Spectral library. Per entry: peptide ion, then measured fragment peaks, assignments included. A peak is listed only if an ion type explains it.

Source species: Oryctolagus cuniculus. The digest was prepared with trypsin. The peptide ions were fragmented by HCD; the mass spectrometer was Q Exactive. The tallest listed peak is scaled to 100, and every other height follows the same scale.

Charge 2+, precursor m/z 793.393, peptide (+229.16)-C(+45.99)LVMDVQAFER
101.071 = 23 imm(Q)
102.055 = 5 imm(E)
104.053 = 10 imm(M)
112.087 = 12 imm(R-NH3)
120.081 = 45 imm(F)
158.092 = 14 y1-NH3
175.119 = 100 y1
200.103 = 5 int QA
215.103 = 5 int DV
228.134 = 17 int VQ
230.170 = 95 tag ion
247.075 = 15 int MD
249.123 = 6 int FE-CO
277.118 = 12 int FE
287.135 = 17 y2-NH3
299.171 = 8 int VQA
304.162 = 8 y2
343.160 = 7 int DVQ
346.143 = 21 int VMD
347.171 = 7 int QAF
351.172 = 29 a1
379.167 = 76 b1
434.203 = 10 y3-NH3
459.226 = 6 int LVMD
464.255 = 16 a2
492.251 = 51 b2
522.269 = 9 y4
563.325 = 9 a3
591.319 = 43 b3
650.325 = 8 y5
722.361 = 8 b4
749.394 = 86 y6
837.387 = 85 b5
864.421 = 10 y7
936.453 = 24 b6
995.456 = 21 y8
1064.513 = 12 b7
1094.527 = 18 y9
1207.609 = 14 y10
Posterior probability: 99%

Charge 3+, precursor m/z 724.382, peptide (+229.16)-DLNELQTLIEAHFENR
101.071 = 59 imm(Q)
102.055 = 55 imm(E)
110.071 = 100 imm(H)
112.087 = 11 imm(R-NH3)
120.081 = 9 imm(F)
158.092 = 8 y1-NH3
175.119 = 32 y1
230.169 = 10 tag ion
272.135 = 20 y2-NH3
289.161 = 43 y2
320.135 = 9 int EAH-H2O
338.145 = 15 int EAH
345.196 = 34 b1
356.171 = 8 int AHF
418.204 = 12 y3
458.280 = 21 b2
565.271 = 21 y4
572.323 = 46 b3
673.371 = 21 a4
701.365 = 93 b4
773.368 = 16 y6
814.449 = 32 b5
902.411 = 14 y7
1015.491 = 12 y8
Posterior probability: 99%

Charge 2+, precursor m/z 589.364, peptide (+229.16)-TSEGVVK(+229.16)
230.170 = 100 tag ion
274.103 = 2 int SEG
303.222 = 13 a1
331.217 = 23 b1
373.170 = 4 int SEGV
376.275 = 45 y1
390.255 = 4 a2
418.249 = 10 b2
475.343 = 25 y2
519.297 = 8 a3
547.294 = 14 b3
574.411 = 3 y3
580.353 = 4 precursor-H2O++
604.313 = 16 b4
631.433 = 20 y4
675.385 = 14 a5
703.380 = 20 b5
760.474 = 3 y5
802.449 = 13 b6
847.507 = 10 y6
Posterior probability: 99%

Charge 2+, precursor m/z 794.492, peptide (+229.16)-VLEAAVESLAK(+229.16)
230.170 = 100 tag ion
301.243 = 42 a1
329.238 = 41 b1
376.275 = 45 y1
442.322 = 25 b2
447.313 = 26 y2
543.369 = 7 a3
560.394 = 13 y3
571.364 = 37 b3
642.400 = 28 b4
647.428 = 24 y4
713.437 = 22 b5
776.469 = 19 y5
785.485 = 9 precursor-H2O++
812.506 = 18 b6
875.535 = 15 y6
941.544 = 16 b7
1017.612 = 8 y8
1028.578 = 11 b8
1146.651 = 7 y9
Posterior probability: 99%

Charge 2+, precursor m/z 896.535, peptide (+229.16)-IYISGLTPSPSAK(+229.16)
136.076 = 3 imm(Y)
157.097 = 2 int PS-CO
185.092 = 3 int PS
199.108 = 2 int TP
230.170 = 100 tag ion
249.159 = 3 int YI-CO
258.145 = 3 int ISG
277.155 = 3 int YI
315.259 = 33 a1
343.254 = 55 b1
359.192 = 3 int SGLT
369.177 = 2 int PSPS
376.275 = 25 y1
447.312 = 12 y2
478.323 = 9 a2
506.317 = 55 b2
534.346 = 5 y3
591.406 = 11 a3
613.386 = 2 y4-H2O
619.401 = 24 b3
631.397 = 50 y4
678.439 = 2 a4
706.433 = 15 b4
718.428 = 10 y5
763.455 = 23 b5
797.472 = 3 y6-H2O
815.482 = 61 y6
848.543 = 10 a6
876.538 = 22 b6
887.531 = 2 precursor-H2O++
898.517 = 2 y7-H2O
916.529 = 18 y7
949.594 = 2 a7
959.577 = 3 b7-H2O
977.586 = 20 b7
1029.615 = 3 y8
1086.632 = 8 y9
1161.670 = 4 b9
1173.668 = 13 y10
1286.753 = 5 y11
1449.813 = 6 y12
Posterior probability: 99%